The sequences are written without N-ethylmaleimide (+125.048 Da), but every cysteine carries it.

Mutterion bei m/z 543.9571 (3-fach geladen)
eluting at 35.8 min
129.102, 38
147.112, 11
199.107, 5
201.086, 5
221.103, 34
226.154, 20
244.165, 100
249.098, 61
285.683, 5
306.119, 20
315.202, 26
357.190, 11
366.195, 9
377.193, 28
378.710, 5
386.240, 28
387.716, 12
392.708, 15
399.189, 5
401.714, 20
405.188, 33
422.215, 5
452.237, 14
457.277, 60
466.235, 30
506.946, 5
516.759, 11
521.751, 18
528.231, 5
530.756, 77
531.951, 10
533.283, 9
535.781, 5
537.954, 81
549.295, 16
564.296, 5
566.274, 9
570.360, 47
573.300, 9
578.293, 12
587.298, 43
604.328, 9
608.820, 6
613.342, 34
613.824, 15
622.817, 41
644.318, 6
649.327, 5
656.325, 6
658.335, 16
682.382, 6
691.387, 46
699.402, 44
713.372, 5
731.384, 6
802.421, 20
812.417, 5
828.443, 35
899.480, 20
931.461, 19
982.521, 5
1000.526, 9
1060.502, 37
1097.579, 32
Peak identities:
- y1 +K, 147.112
- y2 +P, 244.165
- y3 +A, 315.202
- y4 +A, 386.240
- y5 +A, 457.277
- y6 +L, 570.360
- y6^2, 285.683
- y7 +E, 699.402
- y8 +E, 828.443
- y9 +A, 899.480
- y10 +T, 1000.526
- y11 +P, 1097.579
- y11^2, 549.295
- y12^2 +K, 613.342
- y14^2 +GV, 691.387
- y15^3 +H, 506.946
- b2 +[-17.0265]-QH, 249.098
- b3 +G, 306.119
- b4 +V, 405.188
- b5 +K, 533.283
- b7 +PT, 731.384
- b7^2, 366.195
- b8 +A, 802.421
- b8^2, 401.714
- b9 +E, 931.461
- b9^2, 466.235
- b10 +E, 1060.502
- b10^2, 530.756
- b11^2 +L, 587.298
- b12^2 +A, 622.817
- b13^2 +A, 658.335
- y1-H2O, 129.102
- y2-H2O, 226.154
- y7-NH3, 682.382
- y10-H2O, 982.521
- b7-H2O, 713.372
- b7-H2O^2, 357.190
- b8-H2O^2, 392.708
- b10-H2O^2, 521.751
- b11-H2O^2, 578.293
- b13-H2O^2, 649.327
- a2, 221.103
- a4, 377.193
- precursor-H2O^3, 537.954
- int. PT, 199.107
- int. AE, 201.086
- int. PTAE, 399.189
- int. PTAEE, 528.231
Hits: {"[-17.0265]-QHGVKPTAEELAAAPK": "high, 99%"}
Calculated monoisotopic mass: 1628.8522 Da
Intensity explained: 90%
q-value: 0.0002
Order not fixed by the main ion series: none

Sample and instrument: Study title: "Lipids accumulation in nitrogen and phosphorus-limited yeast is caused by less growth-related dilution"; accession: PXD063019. The study covers Yarrowia lipolytica and Rhodotorula toruloides. Experimental condition: strain: IFO0880; material: cells; method: label-free data-dependent acquisition, Orbitrap Fusion Lumos. Enzyme: trypsin. MS/MS fragmentation: HCD.